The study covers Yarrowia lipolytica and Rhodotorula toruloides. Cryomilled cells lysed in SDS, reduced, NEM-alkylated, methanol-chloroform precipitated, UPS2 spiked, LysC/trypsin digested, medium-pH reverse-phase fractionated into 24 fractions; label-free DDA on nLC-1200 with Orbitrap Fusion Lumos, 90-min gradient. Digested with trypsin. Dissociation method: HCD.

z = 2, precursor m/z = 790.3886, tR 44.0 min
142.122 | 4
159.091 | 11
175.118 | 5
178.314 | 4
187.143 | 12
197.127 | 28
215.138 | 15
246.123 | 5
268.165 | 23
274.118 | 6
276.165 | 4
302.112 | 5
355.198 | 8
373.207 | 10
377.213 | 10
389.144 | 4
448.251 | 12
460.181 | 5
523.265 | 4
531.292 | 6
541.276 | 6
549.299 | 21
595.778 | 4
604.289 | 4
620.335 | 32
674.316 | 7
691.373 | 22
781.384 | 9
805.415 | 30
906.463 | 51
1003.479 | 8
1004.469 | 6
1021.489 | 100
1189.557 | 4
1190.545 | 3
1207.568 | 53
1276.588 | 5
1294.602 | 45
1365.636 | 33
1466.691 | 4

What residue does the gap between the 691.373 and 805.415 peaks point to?
They sit 114.042 apart, and that matches asparagine (N) (residue mass 114.043).

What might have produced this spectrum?
LTASWDTNAATATTR (99%)

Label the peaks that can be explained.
[(159.091, "Imm-W"), (175.118, "y1"), (187.143, "a2"), (197.127, "b2-H2O"), (215.138, "b2"), (246.123, "int(SW-CO)"), (268.165, "b3-H2O"), (274.118, "int(SW)"), (276.165, "y2"), (302.112, "int(WD)"), (355.198, "b4-H2O"), (373.207, "b4"), (377.213, "y3"), (389.144, "int(SWD)"), (448.251, "y4"), (460.181, "int(ASWD)"), (531.292, "y5-H2O"), (541.276, "b5-H2O"), (549.299, "y5"), (595.778, "y11-NH3^2"), (604.289, "y11^2"), (620.335, "y6"), (674.316, "b6"), (691.373, "y7"), (781.384, "prec-H2O^2"), (805.415, "y8"), (906.463, "y9"), (1003.479, "y10-H2O"), (1004.469, "y10-NH3"), (1021.489, "y10"), (1189.557, "y11-H2O"), (1190.545, "y11-NH3"), (1207.568, "y11"), (1276.588, "y12-H2O"), (1294.602, "y12"), (1365.636, "y13"), (1466.691, "y14")]

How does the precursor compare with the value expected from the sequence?
Theoretical m/z = 790.3892, thus error = -0.7 ppm.

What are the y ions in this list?
y1, y2, y3, y4, y5, y6, y7, y8, y9, y10, y11, y12, y13 and y14.

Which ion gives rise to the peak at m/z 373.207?
What appears at m/z 373.207 is b4, namely the first 4 residues (LTAS), charge 1+.

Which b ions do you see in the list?
b2, b4 and b6.